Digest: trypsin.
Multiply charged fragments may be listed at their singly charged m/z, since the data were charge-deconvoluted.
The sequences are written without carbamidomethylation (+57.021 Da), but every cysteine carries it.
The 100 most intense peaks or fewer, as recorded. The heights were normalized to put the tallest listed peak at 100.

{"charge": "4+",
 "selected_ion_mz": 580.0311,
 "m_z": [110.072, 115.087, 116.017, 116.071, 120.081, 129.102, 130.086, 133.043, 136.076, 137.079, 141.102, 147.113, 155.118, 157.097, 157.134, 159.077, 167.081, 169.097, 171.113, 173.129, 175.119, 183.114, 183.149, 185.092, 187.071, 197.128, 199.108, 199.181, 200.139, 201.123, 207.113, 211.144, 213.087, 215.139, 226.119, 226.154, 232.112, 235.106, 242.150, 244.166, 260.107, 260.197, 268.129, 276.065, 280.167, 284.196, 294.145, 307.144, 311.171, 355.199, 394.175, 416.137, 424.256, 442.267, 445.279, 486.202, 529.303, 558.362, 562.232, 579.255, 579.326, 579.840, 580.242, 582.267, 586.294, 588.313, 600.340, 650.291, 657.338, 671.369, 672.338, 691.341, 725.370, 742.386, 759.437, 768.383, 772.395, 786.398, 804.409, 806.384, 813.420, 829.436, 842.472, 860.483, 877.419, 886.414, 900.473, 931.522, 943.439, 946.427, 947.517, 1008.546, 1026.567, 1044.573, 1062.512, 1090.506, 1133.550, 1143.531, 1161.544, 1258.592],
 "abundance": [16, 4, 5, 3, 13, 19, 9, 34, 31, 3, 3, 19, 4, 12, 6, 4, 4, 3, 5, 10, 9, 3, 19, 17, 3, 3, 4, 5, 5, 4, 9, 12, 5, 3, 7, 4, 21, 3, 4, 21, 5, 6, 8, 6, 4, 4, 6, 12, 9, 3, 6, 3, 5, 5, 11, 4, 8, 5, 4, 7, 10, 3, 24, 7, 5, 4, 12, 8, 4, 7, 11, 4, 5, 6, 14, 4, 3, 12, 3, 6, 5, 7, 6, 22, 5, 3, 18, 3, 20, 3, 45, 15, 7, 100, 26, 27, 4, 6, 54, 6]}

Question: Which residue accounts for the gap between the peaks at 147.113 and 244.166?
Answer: Observed difference: 97.053. Matching residue: proline (P). Residue mass: 97.053.

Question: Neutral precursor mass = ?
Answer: Using (m/z − 1.00728) × 4, the mass is 2316.095 Da.

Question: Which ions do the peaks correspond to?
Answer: 147.11 is y1+ | 244.17 is y2+ | 442.27 is y4+ | 529.30 is y5+ | 600.34 is y6+ | 671.37 is y7+ | 786.40 is y8+ | 946.43 is y9+ | 877.42 is y17++ | 185.09 is b2+ | 886.41 is b8+ | 943.44 is b9+ | 1090.51 is b10+ | 1161.54 is b11+ | 1258.59 is b12+ | 129.10 is y1-H2O+ | 130.09 is y1-NH3+ | 226.15 is y2-H2O+ | 424.26 is y4-H2O+ | 768.38 is y8-H2O+ | 167.08 is b2-H2O+ | 280.17 is b3-H2O+ | 1143.53 is b11-H2O+ | 157.10 is a2+ | 1062.51 is a10+ | 1133.55 is a11+ | 486.20 is internal PLCD | 110.07 is immonium H | 120.08 is immonium F | 133.04 is immonium C(cam)

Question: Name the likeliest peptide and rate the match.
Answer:
1. SPLHEHANGFAPLCDAASPTPK [near certain]